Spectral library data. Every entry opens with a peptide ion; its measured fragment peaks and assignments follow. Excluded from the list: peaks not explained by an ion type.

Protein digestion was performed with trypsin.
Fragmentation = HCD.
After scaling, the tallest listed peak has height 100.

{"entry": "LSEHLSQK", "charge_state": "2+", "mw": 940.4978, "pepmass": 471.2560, "peakList": [[147.112, 56, "y1"], [173.128, 51, "a2"], [201.122, 40, "b2"], [362.201, 100, "y3"], [414.718, 46, "y7²⁺"], [467.225, 87, "b4"], [475.292, 50, "y4"], [612.343, 82, "y5"], [828.421, 99, "y7"]]}
Assignment confidence: near certain

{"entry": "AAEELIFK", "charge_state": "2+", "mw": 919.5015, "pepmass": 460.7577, "peakList": [[143.081, 58, "b2"], [147.112, 36, "y1"], [272.123, 8, "b3"], [276.170, 11, "y2-H2O"], [294.181, 100, "y2"], [330.129, 19, "int(AEE)"], [354.165, 18, "int(EEL-H2O)"], [372.176, 48, "int(EEL)"], [407.264, 29, "y3"], [443.211, 21, "int(AEEL)"], [485.262, 12, "int(EELI)"], [520.348, 33, "y4"], [631.379, 8, "y5-H2O"], [649.389, 44, "y5"], [760.427, 17, "y6-H2O"], [778.433, 96, "y6"], [849.467, 34, "y7"]]}
Assignment confidence: near certain

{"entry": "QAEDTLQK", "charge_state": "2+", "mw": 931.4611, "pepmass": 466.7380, "peakList": [[147.112, 92, "y1"], [172.108, 18, "a2"], [183.076, 55, "b2-NH3"], [217.082, 16, "int(DT)"], [257.160, 43, "y2-H2O"], [258.144, 100, "y2-NH3"], [275.171, 63, "y2"], [426.160, 60, "b4-H2O"], [457.732, 96, "p-H2O²⁺"], [489.305, 57, "y4"], [527.209, 44, "b5-H2O"], [528.201, 37, "b5-NH3"], [604.331, 67, "y5"], [640.294, 16, "b6-H2O"], [715.363, 13, "y6-H2O"], [733.373, 51, "y6"], [804.407, 14, "y7"]]}
Assignment confidence: near certain